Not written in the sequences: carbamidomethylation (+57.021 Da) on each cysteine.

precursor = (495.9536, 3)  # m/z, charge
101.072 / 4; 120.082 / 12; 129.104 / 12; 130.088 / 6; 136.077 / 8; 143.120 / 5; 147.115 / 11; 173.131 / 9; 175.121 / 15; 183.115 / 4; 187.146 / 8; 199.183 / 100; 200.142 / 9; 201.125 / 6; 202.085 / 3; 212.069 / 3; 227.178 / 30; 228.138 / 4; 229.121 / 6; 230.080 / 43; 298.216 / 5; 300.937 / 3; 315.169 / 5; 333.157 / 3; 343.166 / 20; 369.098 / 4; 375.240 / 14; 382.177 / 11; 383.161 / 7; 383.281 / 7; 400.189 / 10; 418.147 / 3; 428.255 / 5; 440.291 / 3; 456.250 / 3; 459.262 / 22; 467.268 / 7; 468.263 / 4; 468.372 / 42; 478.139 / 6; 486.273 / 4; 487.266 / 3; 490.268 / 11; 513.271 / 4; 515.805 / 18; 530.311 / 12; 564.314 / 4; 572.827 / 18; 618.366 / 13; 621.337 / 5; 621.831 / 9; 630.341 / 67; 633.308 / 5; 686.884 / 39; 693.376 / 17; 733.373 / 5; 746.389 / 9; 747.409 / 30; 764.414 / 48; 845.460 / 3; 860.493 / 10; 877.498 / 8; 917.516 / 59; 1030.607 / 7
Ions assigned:
- 173.131: TV-CO internal
- 175.121: y1
- 183.115: TV-H2O internal
- 199.183: a2
- 200.142: NI-CO internal
- 201.125: TV internal
- 202.085: DN-CO internal
- 227.178: b2
- 228.138: NI internal
- 229.121: ID internal
- 230.080: DN internal
- 343.166: IDN internal
- 375.240: y3
- 400.189: DNIG internal
- 428.255: a4
- 456.250: b4
- 459.262: y8(2+)
- 490.268: y4
- 515.805: y9(2+)
- 564.314: y10-NH3(2+)
- 572.827: y10(2+)
- 618.366: y5
- 621.337: y11-H2O(2+)
- 621.831: y11-NH3(2+)
- 630.341: y11(2+)
- 686.884: y12(2+)
- 747.409: y6
- 860.493: y7
- 917.516: y8
- 1030.607: y9
Sequence: IIDNIGIEKDTVR
Match confidence: very high, 99%
Monoisotopic mass: 1484.8199 Da
Mass error: +12.8 ppm
Intensity explained: 66%
Bond coverage: 11 of 12
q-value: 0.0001
Species: Carnobacterium maltaromaticum

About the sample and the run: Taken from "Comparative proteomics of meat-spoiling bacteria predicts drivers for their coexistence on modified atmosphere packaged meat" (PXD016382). Sample details: material: bacterial cells; medium: meat simulation medium; time: exponential growth phase. Protease: trypsin. Fragmentation: HCD; instrument: Q Exactive HF-X.